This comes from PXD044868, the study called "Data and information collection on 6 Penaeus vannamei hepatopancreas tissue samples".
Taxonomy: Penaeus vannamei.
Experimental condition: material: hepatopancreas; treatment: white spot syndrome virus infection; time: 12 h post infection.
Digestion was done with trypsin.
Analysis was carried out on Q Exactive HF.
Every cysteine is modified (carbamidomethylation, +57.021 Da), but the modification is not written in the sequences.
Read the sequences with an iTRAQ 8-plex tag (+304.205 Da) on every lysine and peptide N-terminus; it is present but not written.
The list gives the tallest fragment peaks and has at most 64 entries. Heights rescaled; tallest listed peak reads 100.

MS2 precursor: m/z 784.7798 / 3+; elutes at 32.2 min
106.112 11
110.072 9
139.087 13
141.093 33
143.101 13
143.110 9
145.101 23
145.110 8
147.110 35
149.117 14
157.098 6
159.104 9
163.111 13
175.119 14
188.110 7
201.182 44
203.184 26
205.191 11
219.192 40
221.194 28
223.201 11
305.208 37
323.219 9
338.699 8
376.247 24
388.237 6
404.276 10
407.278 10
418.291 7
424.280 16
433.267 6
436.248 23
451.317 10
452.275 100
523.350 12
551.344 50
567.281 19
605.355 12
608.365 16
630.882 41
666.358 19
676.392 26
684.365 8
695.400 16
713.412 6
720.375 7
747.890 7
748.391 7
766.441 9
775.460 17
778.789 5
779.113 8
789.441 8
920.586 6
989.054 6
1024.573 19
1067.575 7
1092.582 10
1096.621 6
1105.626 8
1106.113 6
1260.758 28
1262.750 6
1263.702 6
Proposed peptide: AGTAAVTSEPSGVEALKR (0.99)
Mods: only the fixed ones; Formula: C87[13C]14H174N28[15N]2O33; Calculated monoisotopic mass: 2351.3270 Da; Explained intensity: 31%; Backbone bonds with an ion: 9 of 17; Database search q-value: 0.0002; Order not shown by the fragments: T3-A4, T7-S8, P10-V13, E14-K17
Annotated peaks: y1 175.119, b1 376.247, b2 433.267, y5-NH3++ 452.275, b4 605.355, y9++ 630.882, b5 676.392, y10++ 695.400, b6 775.460, p-H2O+++ 778.789, p-NH3+++ 779.113, y12++ 789.441, y5 920.586, y17++ 989.054, b9 1092.582, y9 1260.758